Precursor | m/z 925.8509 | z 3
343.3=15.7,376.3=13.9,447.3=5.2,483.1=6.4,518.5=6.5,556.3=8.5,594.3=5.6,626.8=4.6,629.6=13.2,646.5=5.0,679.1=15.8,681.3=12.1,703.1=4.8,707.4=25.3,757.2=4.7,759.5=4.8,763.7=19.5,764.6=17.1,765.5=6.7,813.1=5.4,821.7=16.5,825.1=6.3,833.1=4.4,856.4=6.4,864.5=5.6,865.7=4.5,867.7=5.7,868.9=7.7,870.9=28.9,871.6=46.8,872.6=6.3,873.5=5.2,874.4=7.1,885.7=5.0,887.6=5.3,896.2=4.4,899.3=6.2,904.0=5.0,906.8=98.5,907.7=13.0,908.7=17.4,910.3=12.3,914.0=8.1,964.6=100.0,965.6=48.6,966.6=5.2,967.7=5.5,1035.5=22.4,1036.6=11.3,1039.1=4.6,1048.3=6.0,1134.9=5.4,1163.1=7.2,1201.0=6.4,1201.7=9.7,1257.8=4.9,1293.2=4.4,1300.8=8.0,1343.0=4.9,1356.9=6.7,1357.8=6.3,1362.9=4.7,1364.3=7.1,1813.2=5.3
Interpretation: [TMT6plex]-LPPSFNATAEVGLDVAPSVSFAK[TMT6plex], probability 99%
Modified residues: a TMT 6/10/11-plex tag on the N-terminus and a TMT 6/10/11-plex tag on K23
Theoretical neutral mass: 2774.5260 Da
Matched intensity: 61%
Backbone bonds with an ion: 12 of 22
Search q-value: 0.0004
Order not fixed by the main ion series: P2-A7, T8-E10, P17-V19, S20-F21
Peak annotations: y1 (376.3), y2 (447.3), y4 (681.3), y7 (964.6), y8 (1035.5), y8^2+ (518.5), y11 (1362.9), y16^2+ (910.3), b1 (343.3), b10 (1257.8), b10^2+ (629.6), b11 (1356.9), b11^2+ (679.1), b12^2+ (707.4), b13^2+ (763.7), b14^2+ (821.7), b15^2+ (870.9), b16^2+ (906.8), b19^2+ (1048.3), b19-18^2+ (1039.1), y7 M+1 (965.6), y8 M+1 (1036.6), b11 M+1 (1357.8)

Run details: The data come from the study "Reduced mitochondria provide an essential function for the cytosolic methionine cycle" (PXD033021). The sample was obtained from Paratrimastix pyriformis. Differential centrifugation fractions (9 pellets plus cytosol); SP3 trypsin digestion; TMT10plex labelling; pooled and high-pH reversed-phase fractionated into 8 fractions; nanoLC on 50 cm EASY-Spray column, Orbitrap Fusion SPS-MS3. The sample: material: cells; tmt channels: differential centrifugation subcellular fractions (LOPIT). Proteins were proteolysed with trypsin. Fragmentation was carried out by CID, with Orbitrap Fusion as the instrument. The fragment scans are low resolution (about ±0.5 m/z).